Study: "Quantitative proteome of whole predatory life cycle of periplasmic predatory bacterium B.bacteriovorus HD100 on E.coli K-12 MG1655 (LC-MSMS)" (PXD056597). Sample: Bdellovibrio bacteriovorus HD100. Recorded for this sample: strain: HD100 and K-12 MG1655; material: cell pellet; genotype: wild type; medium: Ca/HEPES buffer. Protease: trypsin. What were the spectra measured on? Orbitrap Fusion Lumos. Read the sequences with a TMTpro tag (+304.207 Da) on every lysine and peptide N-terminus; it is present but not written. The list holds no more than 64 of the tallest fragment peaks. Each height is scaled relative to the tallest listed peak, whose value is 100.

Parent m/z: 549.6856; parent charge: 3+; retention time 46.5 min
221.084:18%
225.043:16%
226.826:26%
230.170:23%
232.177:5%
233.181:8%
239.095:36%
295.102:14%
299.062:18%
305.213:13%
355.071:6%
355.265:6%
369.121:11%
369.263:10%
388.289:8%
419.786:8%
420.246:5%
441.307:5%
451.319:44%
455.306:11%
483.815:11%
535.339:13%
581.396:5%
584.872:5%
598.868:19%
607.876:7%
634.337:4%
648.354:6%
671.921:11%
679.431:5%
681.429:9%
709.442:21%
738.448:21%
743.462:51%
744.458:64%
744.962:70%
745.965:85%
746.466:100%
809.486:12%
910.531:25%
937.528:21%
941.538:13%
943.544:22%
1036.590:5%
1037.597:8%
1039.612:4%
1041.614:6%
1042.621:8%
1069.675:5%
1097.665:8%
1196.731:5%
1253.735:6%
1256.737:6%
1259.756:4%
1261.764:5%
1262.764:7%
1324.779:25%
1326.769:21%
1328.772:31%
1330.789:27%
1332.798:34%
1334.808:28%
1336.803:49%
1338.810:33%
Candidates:
- KTAGMVK, 90%
PTMs: only the fixed ones | Elemental formula: C55[13C]21H134N12[15N]6O18S | Theoretical neutral mass: 1646.0371 Da | Error: -1.3 ppm | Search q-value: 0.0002 | Source protein: Large ribosomal subunit protein uL22 (rplV, Q6MJ19) | Position in protein: 42-48 | Organism: Bdellovibrio bacteriovorus | Residues whose order the peaks leave open: none
Ion assignments:
- intact tag, 305.213
- b1++, 369.263
- b2++, 419.786
- y1, 451.319
- b3++, 455.306
- b4++, 483.815
- b6++, 598.868
- y3, 681.429
- y4, 738.448
- y5, 809.486
- y6, 910.531
- b5, 1097.665
- b6, 1196.731